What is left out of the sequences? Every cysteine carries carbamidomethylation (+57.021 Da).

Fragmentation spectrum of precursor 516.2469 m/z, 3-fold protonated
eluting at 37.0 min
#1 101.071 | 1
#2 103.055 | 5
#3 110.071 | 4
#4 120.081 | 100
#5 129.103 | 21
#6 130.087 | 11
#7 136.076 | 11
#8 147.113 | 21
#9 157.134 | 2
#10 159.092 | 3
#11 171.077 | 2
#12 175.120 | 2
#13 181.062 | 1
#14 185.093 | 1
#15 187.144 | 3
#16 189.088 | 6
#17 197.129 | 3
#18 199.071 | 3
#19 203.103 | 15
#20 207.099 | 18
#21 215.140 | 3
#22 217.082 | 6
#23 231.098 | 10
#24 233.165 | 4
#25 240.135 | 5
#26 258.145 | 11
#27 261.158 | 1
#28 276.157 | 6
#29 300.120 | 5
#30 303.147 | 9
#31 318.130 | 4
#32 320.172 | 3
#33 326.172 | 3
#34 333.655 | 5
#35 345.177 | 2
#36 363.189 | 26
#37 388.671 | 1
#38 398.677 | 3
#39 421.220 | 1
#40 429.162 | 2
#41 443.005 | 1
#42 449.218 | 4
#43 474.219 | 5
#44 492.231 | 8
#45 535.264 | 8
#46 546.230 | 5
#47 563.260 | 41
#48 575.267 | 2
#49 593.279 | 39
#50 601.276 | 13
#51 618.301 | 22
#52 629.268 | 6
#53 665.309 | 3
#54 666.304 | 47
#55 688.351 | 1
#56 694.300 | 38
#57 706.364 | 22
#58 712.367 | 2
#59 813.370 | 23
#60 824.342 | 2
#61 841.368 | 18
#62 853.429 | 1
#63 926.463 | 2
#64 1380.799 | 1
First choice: YRENMFITESEK - very strong
Molecular formula: C67H103N17O23S
Intensity explained: 83%
Precursor neutral mass: 1545.719 Da
Residues whose order the peaks leave open: Y1-R2
Annotated peaks: y1 147.11 | y2 276.16 | y3 363.19 | y4 492.23 | y5 593.28 | y6 706.36 | y7 853.43 | b2 320.17 | b3 449.22 | b4 563.26 | b5 694.30 | b6 841.37 | y1-H2O 129.10 | y1-NH3 130.09 | y2-H2O 258.15 | y3-H2O 345.18 | y4-H2O 474.22 | y5-H2O 575.27 | y6-H2O 688.35 | b2-NH3 303.15 | b4-NH3 546.23 | b6-NH3 824.34 | a3 421.22 | a4 535.26 | a5 666.30 | a6 813.37 | internal IT-CO 187.14 | internal ES-CO 189.09 | internal IT-H2O 197.13 | internal ES-H2O 199.07 | internal TE-CO 203.10 | internal IT 215.14 | internal ES 217.08 | internal TE 231.10 | internal FI-CO 233.17 | internal FI 261.16 | internal TES-H2O 300.12 | internal TES 318.13 | immonium F 120.08 | immonium Y 136.08

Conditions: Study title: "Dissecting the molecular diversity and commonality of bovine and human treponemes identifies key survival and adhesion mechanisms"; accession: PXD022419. Experimental condition: material: cell pellet. The enzyme used for digestion was trypsin. Measurements were performed with Q Exactive as the instrument.